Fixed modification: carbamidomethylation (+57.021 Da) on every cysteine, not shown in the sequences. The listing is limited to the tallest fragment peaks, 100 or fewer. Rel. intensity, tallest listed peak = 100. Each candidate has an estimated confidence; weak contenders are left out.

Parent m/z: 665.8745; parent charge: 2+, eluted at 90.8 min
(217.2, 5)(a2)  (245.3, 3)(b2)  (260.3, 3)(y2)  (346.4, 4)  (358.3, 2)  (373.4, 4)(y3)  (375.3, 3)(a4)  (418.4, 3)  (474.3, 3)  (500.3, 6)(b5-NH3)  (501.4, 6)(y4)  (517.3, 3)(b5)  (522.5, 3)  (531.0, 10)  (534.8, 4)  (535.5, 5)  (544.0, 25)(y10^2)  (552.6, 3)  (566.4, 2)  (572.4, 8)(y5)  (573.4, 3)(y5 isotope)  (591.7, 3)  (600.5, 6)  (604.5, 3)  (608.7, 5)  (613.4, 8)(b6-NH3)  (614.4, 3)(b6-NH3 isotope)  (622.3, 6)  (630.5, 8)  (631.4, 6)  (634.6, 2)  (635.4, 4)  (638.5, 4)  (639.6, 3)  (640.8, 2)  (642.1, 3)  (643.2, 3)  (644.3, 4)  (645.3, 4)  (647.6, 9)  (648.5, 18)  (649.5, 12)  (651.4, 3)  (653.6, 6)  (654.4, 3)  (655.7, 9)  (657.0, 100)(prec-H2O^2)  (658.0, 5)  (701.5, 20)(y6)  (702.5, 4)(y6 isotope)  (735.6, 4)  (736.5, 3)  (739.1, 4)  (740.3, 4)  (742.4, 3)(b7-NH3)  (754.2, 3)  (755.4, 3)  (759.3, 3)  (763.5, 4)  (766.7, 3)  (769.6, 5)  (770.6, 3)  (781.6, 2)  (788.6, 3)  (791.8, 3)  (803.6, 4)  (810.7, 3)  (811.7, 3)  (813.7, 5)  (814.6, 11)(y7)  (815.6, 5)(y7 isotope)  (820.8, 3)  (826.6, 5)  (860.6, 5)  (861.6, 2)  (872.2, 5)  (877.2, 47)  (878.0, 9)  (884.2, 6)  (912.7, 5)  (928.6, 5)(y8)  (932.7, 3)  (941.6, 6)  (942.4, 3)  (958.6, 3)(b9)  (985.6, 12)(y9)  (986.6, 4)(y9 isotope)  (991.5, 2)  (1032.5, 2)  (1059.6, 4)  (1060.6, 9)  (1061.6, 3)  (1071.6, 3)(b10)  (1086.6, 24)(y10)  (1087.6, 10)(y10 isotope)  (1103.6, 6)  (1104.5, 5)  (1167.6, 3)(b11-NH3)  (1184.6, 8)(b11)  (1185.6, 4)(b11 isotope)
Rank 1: MLTGNLEAQLIK [firm, 99%]
Mods: none | Chemical formula: C58H103N15O18S | Precursor mass error: +1.4 ppm | Bonds covered: 10 of 11 | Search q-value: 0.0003 | Species: Magallana gigas | Precursor neutral mass: 1329.734 Da

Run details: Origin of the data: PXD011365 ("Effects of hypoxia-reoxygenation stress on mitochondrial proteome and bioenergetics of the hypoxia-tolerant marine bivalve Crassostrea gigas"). Sample origin: Magallana gigas. Sample details: material: gill mitochondria; extract: phosphoprotein-enriched mitochondrial proteins. The digesting enzyme was trypsin. Acquired with CID fragmentation. Low-resolution MS/MS; allow 0.5 m/z on fragment masses.